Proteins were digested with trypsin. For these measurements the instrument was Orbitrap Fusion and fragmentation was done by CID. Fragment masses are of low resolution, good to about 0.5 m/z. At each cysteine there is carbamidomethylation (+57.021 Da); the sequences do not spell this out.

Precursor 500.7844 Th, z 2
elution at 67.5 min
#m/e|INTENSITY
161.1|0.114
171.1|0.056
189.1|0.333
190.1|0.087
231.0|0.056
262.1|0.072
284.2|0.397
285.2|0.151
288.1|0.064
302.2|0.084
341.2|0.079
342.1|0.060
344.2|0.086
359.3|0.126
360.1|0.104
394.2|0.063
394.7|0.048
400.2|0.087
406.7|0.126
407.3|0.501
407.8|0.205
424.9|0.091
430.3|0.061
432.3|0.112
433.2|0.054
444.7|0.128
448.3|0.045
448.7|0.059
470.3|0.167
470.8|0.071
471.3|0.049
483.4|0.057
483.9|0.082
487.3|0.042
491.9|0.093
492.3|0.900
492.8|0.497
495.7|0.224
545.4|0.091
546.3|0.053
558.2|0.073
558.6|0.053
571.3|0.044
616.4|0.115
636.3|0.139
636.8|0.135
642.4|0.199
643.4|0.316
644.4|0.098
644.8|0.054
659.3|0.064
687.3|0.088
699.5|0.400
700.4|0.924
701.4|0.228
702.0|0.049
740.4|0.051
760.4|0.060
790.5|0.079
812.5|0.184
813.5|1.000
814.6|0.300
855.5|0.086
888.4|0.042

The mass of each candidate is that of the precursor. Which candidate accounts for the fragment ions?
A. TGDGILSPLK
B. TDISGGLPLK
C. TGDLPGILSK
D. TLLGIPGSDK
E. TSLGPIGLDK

E
The b and y ions that match come to 2 for A, 2 for B, 1 for C, 3 for D and 10 for E.

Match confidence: 99%
Peak identities: [(262.1, "y2"), (432.3, "y4"), (545.4, "y5"), (642.4, "y6"), (699.5, "y7"), (812.5, "y8"), (189.1, "b2"), (302.2, "b3"), (359.3, "b4"), (171.1, "b2-H2O"), (284.2, "b3-H2O"), (341.2, "b4-H2O"), (161.1, "a2"), (492.3, "precursor-H2O++"), (492.8, "precursor-NH3++")]